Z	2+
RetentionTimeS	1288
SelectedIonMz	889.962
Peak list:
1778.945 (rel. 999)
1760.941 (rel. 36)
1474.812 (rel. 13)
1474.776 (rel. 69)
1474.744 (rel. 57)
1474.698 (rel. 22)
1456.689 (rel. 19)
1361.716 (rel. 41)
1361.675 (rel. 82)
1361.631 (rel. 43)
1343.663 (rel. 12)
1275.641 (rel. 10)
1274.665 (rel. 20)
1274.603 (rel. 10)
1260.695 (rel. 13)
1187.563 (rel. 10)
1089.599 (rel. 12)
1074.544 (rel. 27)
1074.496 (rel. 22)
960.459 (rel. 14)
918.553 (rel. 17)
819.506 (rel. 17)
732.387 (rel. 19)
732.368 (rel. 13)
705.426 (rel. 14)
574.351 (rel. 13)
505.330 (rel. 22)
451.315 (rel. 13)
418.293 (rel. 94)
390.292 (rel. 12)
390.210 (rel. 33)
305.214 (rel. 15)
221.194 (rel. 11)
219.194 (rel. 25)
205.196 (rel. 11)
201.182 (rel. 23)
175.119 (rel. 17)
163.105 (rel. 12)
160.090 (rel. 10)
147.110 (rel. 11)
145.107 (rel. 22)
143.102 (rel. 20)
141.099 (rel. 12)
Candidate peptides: {"[iTRAQ8plex]-LSSINVENVETNR": "firm, 99%"}
Modified residues: an iTRAQ 8-plex tag on the N-terminus
Chemical formula: C67[13C]7H127N22[15N]O27
Cleavages seen: 10 of 12
Protein match: Fructose-bisphosphate aldolase (Ahy_A07g032979, T2B9M0)
Location: 40-52
Neutral mass: 1777.909 Da
Fragment ions:
- 175.119: y1
- 390.210: y3
- 732.368: y6
- 960.459: y8
- 1074.496: y9
- 1187.563: y10
- 1274.603: y11
- 1361.675: y12
- 418.293: b1
- 505.330: b2
- 705.426: b4
- 819.506: b5
- 918.553: b6
- 1260.695: b9
- 1343.663: y12-H2O
- 574.351: b3-H2O
- 390.292: a1
- 1778.945: prec
- 305.214: cleaved tag

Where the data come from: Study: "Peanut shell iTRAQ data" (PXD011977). Source species: Arachis hypogaea. Experimental condition: run type: fraction series; material: shell; extract: high-pH reversed-phase peptide fraction; itraq channels: mixed treatment conditions. Peptides were produced with trypsin as the protease. Acquired on TripleTOF 5600.